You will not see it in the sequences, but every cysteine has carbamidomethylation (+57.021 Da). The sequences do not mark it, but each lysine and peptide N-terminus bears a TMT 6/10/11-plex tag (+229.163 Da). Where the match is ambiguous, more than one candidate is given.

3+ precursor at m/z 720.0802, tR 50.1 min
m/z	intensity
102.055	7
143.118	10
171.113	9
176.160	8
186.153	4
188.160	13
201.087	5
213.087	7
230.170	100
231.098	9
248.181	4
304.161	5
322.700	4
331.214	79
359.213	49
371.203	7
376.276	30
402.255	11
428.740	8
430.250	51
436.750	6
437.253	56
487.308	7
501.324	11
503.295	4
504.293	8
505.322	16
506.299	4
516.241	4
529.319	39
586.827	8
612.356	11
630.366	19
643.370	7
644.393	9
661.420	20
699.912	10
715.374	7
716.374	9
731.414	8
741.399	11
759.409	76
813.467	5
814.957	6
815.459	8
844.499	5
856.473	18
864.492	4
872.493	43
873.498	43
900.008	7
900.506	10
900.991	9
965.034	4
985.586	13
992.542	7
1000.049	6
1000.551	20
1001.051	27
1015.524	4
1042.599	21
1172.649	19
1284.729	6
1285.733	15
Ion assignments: y1 376.28; y2 505.32; y3 661.42; y3^2 331.21; y5 873.50; y5^2 437.25; y8 1172.65; y8^2 586.83; y9 1285.73; y9^2 643.37; y10^2 699.91; y12^2 814.96; y13^2 864.49; y14^2 900.01; b1 359.21; b2 430.25; b3 529.32; b4 630.37; b5 759.41; b6 872.49; b7 985.59; b8 1042.60; b10 1284.73; y2-H2O 487.31; y3-NH3 644.39; y3-NH3^2 322.70; y5-NH3 856.47; y5-NH3^2 428.74; b4-H2O 612.36; b5-H2O 741.40; a2 402.26; a3 501.32; a5 731.41; a6 844.50; int. AV-CO 143.12; int. AV 171.11; int. PD 213.09; int. TE 231.10; E immonium 102.06; cleaved tag 230.17; y12^2 isotope 815.46; y14^2 isotope 900.51
Putative peptide: EAVTEILGIEPDREK with an M+1 precursor (0.90)
Chemical formula: C89[13C]8H163N21[15N]2O31; Order not fixed by the main ion series: I9-E10, P11-D12

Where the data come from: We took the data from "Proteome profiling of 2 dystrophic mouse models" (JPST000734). Species: Mus musculus. Recorded for this sample: strain: C57BL/6 background; material: tibialis anterior muscle; health: mixed: healthy and Duchenne muscular dystrophy models; time: 16 weeks of age; multiplexed genotypes: wild type, mdx, mdx52 (3 mice each); fraction: IEF fraction 32. Digest: trypsin. Data were collected with HCD fragmentation on Q Exactive.